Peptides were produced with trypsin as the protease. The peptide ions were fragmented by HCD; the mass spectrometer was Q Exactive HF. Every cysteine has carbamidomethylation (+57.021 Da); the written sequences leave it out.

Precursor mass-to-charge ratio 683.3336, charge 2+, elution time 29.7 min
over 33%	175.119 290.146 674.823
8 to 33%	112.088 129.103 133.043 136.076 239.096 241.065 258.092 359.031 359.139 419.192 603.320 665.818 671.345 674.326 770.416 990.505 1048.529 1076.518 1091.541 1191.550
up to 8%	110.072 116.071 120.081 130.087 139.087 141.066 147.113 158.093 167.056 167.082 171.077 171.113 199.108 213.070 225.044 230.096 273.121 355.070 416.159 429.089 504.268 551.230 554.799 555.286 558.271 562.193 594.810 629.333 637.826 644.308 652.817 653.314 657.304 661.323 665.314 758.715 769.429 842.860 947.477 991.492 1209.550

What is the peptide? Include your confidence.
CPTGYVLREDR
Assignment confidence: 99%

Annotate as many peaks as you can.
175.12 y1, 674.82 precursor-NH3++, 290.15 y2, 1191.55 b10, 674.33 precursor-H2O++, 133.04 a1, 136.08 Y immonium, 359.14 b3, 1076.52 b9, 671.35 y5-NH3, 990.51 y8-NH3, 1048.53 a9, 603.32 y10++, 1091.54 y9-NH3, 112.09 R-NH3 immonium, 258.09 b2, 419.19 y3, 770.42 y6-NH3, 230.10 a2, 947.48 b8, 199.11 PT internal, 273.12 y2-NH3, 594.81 y10-NH3++, 171.11 PT-CO internal, 158.09 y1-NH3, 416.16 b4, 504.27 y8++, 769.43 y6-H2O

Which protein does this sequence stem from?
Fibrillin-1 (FBN1, Q9TV36), residues 2232 to 2242 (other genes whose proteins hold it: 8).

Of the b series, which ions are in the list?
b2, b3, b4, b8, b9 and b10.

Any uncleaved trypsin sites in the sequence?
Missed cleavage count: 1; located after R8.

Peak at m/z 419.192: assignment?
The peak at m/z 419.192 is assigned to y3, which represents the last 3 residues (EDR), charge 1+.